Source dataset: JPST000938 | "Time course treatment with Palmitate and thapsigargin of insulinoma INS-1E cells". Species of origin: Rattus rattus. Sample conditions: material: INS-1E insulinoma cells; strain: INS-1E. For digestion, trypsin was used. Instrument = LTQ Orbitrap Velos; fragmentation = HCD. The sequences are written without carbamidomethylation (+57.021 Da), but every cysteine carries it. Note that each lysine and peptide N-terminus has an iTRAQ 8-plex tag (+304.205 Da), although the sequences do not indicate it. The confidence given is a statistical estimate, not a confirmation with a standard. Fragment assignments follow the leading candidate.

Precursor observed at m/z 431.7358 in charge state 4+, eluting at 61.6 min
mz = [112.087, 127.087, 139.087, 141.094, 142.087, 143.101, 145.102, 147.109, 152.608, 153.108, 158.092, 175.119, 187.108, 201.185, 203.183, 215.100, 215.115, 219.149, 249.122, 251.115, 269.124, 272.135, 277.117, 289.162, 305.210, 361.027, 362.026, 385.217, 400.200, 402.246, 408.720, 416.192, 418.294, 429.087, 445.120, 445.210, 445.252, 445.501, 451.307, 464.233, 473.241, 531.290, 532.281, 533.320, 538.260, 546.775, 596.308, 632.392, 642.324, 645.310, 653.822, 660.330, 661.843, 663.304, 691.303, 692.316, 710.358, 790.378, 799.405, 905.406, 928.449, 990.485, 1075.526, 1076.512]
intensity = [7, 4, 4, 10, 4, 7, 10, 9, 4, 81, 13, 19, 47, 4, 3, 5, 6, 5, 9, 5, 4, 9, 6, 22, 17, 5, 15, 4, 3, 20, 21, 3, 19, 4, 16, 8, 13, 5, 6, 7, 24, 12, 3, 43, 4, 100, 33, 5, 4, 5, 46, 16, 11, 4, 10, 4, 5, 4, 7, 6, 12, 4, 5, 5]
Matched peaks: 175.119 y1 +R, 289.162 y3 +GG, 402.246 y4 +I, 531.290 y5 +E, 660.330 y6 +E, 408.720 y7^2 +R, 473.241 y8^2 +E, 546.775 y9^2 +F, 596.308 y10^2 +V, 653.822 y11^2 +D, 418.294 b1 +I, 533.320 b2 +D, 632.392 b3 +V, 661.843 b8^2, 158.092 y1-NH3, 215.115 y2-NH3, 272.135 y3-NH3, 385.217 y4-NH3, 642.324 y6-H2O, 799.405 y7-NH3, 928.449 y8-NH3, 464.233 y8-H2O^2, 1075.526 y9-NH3, 538.260 y9-NH3^2, 645.310 y11-NH3^2, 187.108 internal DV-CO, 215.100 internal DV, 249.122 internal FE-CO, 277.117 internal FE, 532.281 internal VFER, 112.087 imm(R-NH3), 305.210 cleaved tag, 1076.512 y9-NH3+i
Candidate: IDVFEREEIGGR
Probability correct: 99%
Other candidates: nothing close
Modified residues: only the fixed ones
Chemical formula: C68[13C]7H122N21[15N]O24
Precursor mass error: -3.9 ppm
Intensity explained: 68%